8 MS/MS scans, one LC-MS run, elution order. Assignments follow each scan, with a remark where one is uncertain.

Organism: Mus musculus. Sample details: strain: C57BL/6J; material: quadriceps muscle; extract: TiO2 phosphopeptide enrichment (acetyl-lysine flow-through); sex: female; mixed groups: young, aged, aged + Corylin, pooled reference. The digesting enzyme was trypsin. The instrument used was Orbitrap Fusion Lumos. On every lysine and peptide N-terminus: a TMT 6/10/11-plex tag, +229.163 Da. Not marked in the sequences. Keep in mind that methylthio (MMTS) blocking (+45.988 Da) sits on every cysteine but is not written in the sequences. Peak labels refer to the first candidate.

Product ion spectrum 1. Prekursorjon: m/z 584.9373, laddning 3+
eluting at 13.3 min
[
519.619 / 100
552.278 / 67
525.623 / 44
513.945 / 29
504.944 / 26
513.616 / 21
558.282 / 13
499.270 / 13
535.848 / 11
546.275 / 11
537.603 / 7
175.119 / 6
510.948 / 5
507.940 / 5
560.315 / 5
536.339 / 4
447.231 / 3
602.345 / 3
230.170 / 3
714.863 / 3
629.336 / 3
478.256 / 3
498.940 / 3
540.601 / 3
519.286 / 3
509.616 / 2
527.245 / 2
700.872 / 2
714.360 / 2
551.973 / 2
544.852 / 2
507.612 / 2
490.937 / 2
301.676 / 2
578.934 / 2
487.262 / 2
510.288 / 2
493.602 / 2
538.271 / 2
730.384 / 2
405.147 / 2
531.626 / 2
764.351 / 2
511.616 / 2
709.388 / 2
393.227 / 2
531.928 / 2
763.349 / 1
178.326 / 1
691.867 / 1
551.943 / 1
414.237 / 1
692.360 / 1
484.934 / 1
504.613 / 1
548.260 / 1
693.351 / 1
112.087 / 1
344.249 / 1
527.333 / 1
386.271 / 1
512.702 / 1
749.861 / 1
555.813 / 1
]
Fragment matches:
  552.278 precursor-H3PO4^3
  175.119 y1
  560.315 y5
  447.231 y4
  602.345 b3
  230.170 whole tag
  629.336 y6-H3PO4
  527.245 y9-H3PO4^2
  301.676 b3^2
  578.934 precursor-H2O^3
  730.384 y7-H3PO4
  414.237 b5-H3PO4^2
  548.260 b7-H3PO4^2
  112.087 imm(R-NH3)
  386.271 b1
Peptide: RSES[+79.9663]RTS[+79.9663]LGSQR, 85%; alternatively RSES[+79.9663]RT[+79.9663]SLGSQR, 10%
Modified residues: phosphorylation on S4 and phosphorylation on S7; Chemical formula: C60[13C]4H116N23[15N]O29P2; Precursor error: -1.1 ppm; Bond coverage: 5 of 11; Protein: Junctophilin-2 (Jph2, Q9ET78); Neutral mass: 1751.790 Da

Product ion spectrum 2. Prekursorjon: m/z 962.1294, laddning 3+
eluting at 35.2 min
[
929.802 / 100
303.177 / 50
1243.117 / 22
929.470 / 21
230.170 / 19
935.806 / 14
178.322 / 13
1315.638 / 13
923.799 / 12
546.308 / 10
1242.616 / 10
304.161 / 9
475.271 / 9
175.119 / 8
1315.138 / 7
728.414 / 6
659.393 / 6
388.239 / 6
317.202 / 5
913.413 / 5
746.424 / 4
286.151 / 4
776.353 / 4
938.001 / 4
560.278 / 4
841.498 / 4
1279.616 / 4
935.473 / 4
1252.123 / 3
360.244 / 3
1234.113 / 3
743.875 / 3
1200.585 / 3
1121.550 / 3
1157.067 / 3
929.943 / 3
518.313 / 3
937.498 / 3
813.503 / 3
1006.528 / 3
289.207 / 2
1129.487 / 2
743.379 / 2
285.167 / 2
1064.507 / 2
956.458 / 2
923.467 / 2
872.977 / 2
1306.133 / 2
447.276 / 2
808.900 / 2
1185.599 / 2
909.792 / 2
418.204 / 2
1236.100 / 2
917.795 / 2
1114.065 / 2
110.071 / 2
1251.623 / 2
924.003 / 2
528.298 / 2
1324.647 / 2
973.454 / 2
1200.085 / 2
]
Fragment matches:
  303.177 y2
  1243.117 b21-H3PO4^2 isotope
  929.470 precursor-H3PO4^3
  230.170 whole tag
  546.308 b4
  1242.616 b21-H3PO4^2
  475.271 b3
  175.119 y1
  728.414 b6-H2O
  659.393 b5
  388.239 b2
  317.202 b1
  913.413 y8
  746.424 b6
  286.151 y2-NH3
  776.353 y7
  938.001 b15-H3PO4^2 isotope
  560.278 y5
  841.498 b7-H2O
  360.244 a2
  743.875 y11^2
  1200.585 y21-H3PO4^2 isotope
  929.943 y15^2
  518.313 a4
  937.498 b15-H3PO4^2
  289.207 a1
  1129.487 y10
  285.167 y2-H2O
  1064.507 y18-H3PO4^2
  956.458 precursor-NH3^3
  872.977 b14-H3PO4^2
  447.276 a3
  418.204 y3
  1114.065 b18-H3PO4^2
  110.071 imm(H)
  528.298 b4-H2O
  1200.085 y21-H3PO4^2
Peptide: SASALSIS[+79.9663]GGEEKSEHSEAADQR, 60%; alternatively SASALS[+79.9663]ISGGEEKSEHSEAADQR, 35%
Neutral mass: 2883.366 Da

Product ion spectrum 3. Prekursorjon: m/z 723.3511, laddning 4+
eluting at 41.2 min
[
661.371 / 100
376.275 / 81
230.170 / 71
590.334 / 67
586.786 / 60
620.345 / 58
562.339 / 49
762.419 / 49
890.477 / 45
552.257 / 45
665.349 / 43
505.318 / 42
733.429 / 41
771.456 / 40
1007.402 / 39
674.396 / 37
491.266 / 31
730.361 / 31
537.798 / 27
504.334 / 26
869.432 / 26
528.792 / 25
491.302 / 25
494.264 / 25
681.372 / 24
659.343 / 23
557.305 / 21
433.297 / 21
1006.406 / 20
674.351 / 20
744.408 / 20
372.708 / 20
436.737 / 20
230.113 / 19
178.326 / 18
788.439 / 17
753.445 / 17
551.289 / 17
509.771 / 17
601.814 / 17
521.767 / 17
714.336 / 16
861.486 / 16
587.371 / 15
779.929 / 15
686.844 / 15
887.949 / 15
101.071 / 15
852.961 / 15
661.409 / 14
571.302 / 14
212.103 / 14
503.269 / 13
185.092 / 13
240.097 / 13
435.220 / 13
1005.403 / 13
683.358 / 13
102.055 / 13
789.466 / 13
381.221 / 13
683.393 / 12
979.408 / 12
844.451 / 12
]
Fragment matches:
  661.371 b5
  376.275 y1
  230.170 whole tag
  590.334 b4
  586.786 y9-H3PO4^2
  562.339 a4
  762.419 b6
  890.477 b7
  771.456 y6-H3PO4
  674.396 y5-H3PO4
  491.266 b3
  730.361 y12-H3PO4^2
  504.334 y3
  869.432 y6
  433.297 y2
  744.408 b6-H2O
  230.113 internal TQ
  587.371 y4-H3PO4
  686.844 y11-H3PO4^2
  887.949 y15-H3PO4^2
  101.071 imm(Q)
  212.103 internal TQ-H2O
  185.092 internal PS
  435.220 y6^2
Peptide: SSSVATQQTTLSSIPS[+79.9663]HPST[+79.9663]AGK, 80%; alternatively SSSVATQQTTLSSIPS[+79.9663]HPS[+79.9663]TAGK, 5%; alternatively something else, 15%
Neutral mass: 2889.375 Da

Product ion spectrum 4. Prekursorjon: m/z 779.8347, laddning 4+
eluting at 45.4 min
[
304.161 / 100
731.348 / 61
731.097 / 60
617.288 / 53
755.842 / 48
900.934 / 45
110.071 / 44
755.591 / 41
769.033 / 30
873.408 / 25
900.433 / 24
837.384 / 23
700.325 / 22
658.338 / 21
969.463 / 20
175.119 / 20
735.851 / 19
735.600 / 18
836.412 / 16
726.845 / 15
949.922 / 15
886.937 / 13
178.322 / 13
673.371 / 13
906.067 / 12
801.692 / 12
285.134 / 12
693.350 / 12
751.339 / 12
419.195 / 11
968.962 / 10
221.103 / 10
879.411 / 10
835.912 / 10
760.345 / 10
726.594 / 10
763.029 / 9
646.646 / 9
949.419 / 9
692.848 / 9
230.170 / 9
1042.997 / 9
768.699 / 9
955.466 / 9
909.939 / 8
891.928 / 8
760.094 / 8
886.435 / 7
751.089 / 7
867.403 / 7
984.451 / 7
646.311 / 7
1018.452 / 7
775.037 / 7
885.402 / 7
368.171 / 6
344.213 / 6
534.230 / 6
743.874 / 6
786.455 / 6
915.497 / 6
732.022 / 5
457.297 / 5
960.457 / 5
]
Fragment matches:
  304.161 y2
  617.288 y5
  900.934 b14-H3PO4^2 isotope
  110.071 imm(H)
  900.433 b14-H3PO4^2
  837.384 y7-H3PO4
  700.325 y6-H3PO4
  658.338 b9^2
  969.463 b15-H3PO4^2 isotope
  175.119 y1
  836.412 b13-H3PO4^2 isotope
  949.922 b14^2 isotope
  673.371 b4
  693.350 b10-H3PO4^2 isotope
  968.962 b15-H3PO4^2
  835.912 b13-H3PO4^2
  949.419 b14^2
  692.848 b10-H3PO4^2
  230.170 whole tag
  984.451 y8-H3PO4
  344.213 b1
  786.455 b5
  915.497 b6
  457.297 b2
Peptide: NLSELEREDS[+79.9663]TANEHFHT[+79.9663]PTDER, 90%; alternatively NLSELEREDST[+79.9663]ANEHFHT[+79.9663]PTDER, 10%
Modified residues: phosphorylation on S10 and phosphorylation on T18; Chemical formula: C120[13C]4H193N36[15N]O53P2; Precursor error: -0.9 ppm; Bond coverage: 10 of 22; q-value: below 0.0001; Neutral mass: 3115.310 Da

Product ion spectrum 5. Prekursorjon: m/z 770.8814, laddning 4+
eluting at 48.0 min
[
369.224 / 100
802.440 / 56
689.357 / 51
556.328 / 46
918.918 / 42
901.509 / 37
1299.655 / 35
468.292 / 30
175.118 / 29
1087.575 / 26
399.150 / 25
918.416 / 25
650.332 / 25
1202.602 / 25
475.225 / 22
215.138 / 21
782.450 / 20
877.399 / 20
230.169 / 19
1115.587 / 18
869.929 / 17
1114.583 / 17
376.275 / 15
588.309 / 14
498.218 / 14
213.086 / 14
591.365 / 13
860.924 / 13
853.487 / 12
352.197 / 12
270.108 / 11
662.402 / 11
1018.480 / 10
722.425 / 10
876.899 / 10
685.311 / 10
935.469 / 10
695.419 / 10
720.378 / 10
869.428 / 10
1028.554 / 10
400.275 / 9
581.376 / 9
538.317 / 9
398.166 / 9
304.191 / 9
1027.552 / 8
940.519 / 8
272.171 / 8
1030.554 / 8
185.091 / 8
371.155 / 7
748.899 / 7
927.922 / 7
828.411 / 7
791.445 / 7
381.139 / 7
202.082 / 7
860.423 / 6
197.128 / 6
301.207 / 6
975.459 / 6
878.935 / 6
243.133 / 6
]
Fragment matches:
  369.224 y3
  556.328 b4-H3PO4
  918.918 b16-H2O^2 isotope
  468.292 y4
  175.118 y1
  918.416 b16-H2O^2
  782.450 y7
  877.399 b15^2 isotope
  230.169 whole tag
  1115.587 y11 isotope
  1114.583 y11
  853.487 y8
  352.197 y3-NH3
  1018.480 b8-H3PO4
  876.899 b15^2
  685.311 b10^2
  695.419 y6
  1028.554 y10 isotope
  400.275 b2
  581.376 y5
  1027.552 y10
  940.519 y9
  272.171 y2
  301.207 b1
  975.459 b17-NH3^2
Peptide: AVSS[+79.9663]PPTS[+79.9663]PRPGSAATISSSASNIVPPR, 70%; alternatively AVS[+79.9663]SPPTS[+79.9663]PRPGSAATISSSASNIVPPR, 15%; alternatively AVSS[+79.9663]PPT[+79.9663]SPRPGSAATISSSASNIVPPR, 10%
Protein: Signal recognition particle subunit SRP72 (Srp72, F8VQC1); Neutral mass: 3079.496 Da

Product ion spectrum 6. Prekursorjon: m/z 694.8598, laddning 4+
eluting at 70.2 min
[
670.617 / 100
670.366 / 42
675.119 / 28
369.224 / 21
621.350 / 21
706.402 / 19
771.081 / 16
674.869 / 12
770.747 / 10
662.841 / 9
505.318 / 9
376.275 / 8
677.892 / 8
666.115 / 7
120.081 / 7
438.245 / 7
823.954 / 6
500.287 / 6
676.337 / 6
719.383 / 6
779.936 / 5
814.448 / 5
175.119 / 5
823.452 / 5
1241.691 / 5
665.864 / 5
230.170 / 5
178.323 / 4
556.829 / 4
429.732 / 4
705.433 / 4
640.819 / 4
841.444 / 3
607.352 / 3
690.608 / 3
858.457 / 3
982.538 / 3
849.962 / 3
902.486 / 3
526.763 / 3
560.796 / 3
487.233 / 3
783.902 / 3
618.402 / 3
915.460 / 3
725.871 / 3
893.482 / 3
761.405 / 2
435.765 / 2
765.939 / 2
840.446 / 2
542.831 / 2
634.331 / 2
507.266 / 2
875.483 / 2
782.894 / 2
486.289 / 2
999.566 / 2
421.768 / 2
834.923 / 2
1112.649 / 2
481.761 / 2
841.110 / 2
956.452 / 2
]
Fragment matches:
  670.617 precursor-H3PO4^4 isotope
  670.366 precursor-H3PO4^4
  369.224 y3
  621.350 b8^2
  706.402 b10^2
  662.841 y13-H3PO4^2
  677.892 b9^2
  120.081 imm(F)
  438.245 y4-H3PO4
  823.954 b12^2 isotope
  500.287 b6^2
  719.383 y14-H3PO4^2
  779.936 b11^2
  814.448 b12-H2O^2
  175.119 y1
  823.452 b12^2
  1241.691 b8
  230.170 whole tag
  556.829 b7^2
  690.608 precursor-NH3^4
  982.538 b6-NH3
  849.962 b13-H2O^2
  902.486 b14^2
  560.796 y11-H3PO4^2
  487.233 y8^2
  783.902 y15-H3PO4^2
  893.482 b14-H2O^2
  435.765 b5^2
  840.446 y16-H3PO4^2
  634.331 y12-H3PO4^2
  875.483 y8-H3PO4
  999.566 b6
  1112.649 b7
  481.761 y9-H3PO4^2
Peptide: LRLEEELELGFSASPPSRS[+79.9663]PPR, 85%; alternatively LRLEEELELGFSASPPS[+79.9663]RSPPR, 10%
Modified residues: phosphorylation on S19; Chemical formula: C116[13C]4H196N32[15N]O40P; Precursor error: -2.1 ppm; Bond coverage: 11 of 21; Protein: Titin (Ttn, A2ASS6); Neutral mass: 2775.410 Da

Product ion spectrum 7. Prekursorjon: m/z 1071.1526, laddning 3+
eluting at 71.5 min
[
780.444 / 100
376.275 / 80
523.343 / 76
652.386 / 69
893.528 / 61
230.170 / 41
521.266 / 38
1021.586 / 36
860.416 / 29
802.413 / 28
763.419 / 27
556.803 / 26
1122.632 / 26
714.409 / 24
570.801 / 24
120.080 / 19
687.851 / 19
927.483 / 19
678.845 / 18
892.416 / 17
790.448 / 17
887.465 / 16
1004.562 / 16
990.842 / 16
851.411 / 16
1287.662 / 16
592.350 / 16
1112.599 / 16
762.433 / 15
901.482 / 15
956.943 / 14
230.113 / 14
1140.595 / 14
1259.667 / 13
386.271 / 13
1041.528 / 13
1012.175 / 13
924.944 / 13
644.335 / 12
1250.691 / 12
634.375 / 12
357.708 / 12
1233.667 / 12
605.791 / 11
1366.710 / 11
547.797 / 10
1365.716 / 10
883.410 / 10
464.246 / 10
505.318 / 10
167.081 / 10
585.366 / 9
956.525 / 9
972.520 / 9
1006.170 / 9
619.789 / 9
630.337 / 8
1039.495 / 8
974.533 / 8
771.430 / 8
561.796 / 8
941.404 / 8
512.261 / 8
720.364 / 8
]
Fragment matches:
  780.444 y4
  376.275 y1
  523.343 y2
  652.386 y3
  893.528 y5
  230.170 whole tag
  521.266 b9-H3PO4^2
  1021.586 y6
  763.419 y4-NH3
  1122.632 y7
  714.409 b5
  570.801 b10-H3PO4^2
  120.080 imm(F)
  927.483 b8-H3PO4
  1004.562 y6-NH3
  1287.662 b11-H3PO4
  762.433 y4-H2O
  230.113 internal QT
  1140.595 b10-H3PO4
  386.271 b1
  1041.528 b9-H3PO4
  644.335 b11-H3PO4^2
  1250.691 y8
  634.375 y3-H2O
  357.708 b5^2
  1233.667 y8-NH3
  1366.710 y9 isotope
  1365.716 y9
  464.246 b8-H3PO4^2
  585.366 b4
  619.789 b10^2
  771.430 b6
Peptide: RAGAEGSS[+79.9663]NVFS[+79.9663]M[+15.9949]FDQTQIQEFK, 65%; alternatively RAGAEGS[+79.9663]SNVFS[+79.9663]M[+15.9949]FDQTQIQEFK, 30%
Protein: Myosin regulatory light chain 11 (Myl11, P97457); Neutral mass: 3210.436 Da

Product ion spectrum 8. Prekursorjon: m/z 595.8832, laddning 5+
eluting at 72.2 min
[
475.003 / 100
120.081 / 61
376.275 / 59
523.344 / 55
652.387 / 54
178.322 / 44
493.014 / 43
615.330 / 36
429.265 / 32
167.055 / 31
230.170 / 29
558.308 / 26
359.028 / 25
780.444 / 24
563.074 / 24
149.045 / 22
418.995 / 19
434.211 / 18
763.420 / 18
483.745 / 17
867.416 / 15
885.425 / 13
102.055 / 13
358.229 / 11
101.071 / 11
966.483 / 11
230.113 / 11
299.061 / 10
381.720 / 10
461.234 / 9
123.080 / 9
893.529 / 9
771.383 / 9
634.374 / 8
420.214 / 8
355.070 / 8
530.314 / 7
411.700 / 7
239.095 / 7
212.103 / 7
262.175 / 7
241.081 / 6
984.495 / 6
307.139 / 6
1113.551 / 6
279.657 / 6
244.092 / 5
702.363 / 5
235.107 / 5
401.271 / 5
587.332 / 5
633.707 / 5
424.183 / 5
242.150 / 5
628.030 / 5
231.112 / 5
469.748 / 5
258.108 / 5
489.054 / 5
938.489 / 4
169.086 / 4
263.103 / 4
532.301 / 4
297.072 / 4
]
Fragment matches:
  120.081 imm(F)
  376.275 y1
  523.344 y2
  652.387 y3
  615.330 b5
  429.265 b3
  230.170 whole tag
  558.308 b4
  780.444 y4
  763.420 y4-NH3
  885.425 b8-H3PO4
  102.055 imm(E)
  358.229 b2
  101.071 imm(Q)
  230.113 internal QT
  381.720 y4-H2O^2
  893.529 y5
  771.383 b7-H3PO4
  634.374 y3-H2O
  530.314 a4
  212.103 internal QT-H2O
  262.175 y2^2
  984.495 b9-H3PO4
  244.092 internal DQ
  702.363 b6
  235.107 internal FS
  401.271 a3
  587.332 a5
  242.150 internal QI
  258.108 internal QE
  263.103 internal FD
Peptide: AGAEGSS[+79.9663]NVFSM[+15.9949]FDQTQIQEFK, 90%
Modified residues: phosphorylation on S7 and oxidation on M12; Chemical formula: C121[13C]8H198N29[15N]2O45PS; Precursor error: -1.0 ppm; Bond coverage: 10 of 21; Protein: Myosin regulatory light chain 11 (Myl11, P97457); Neutral mass: 2974.380 Da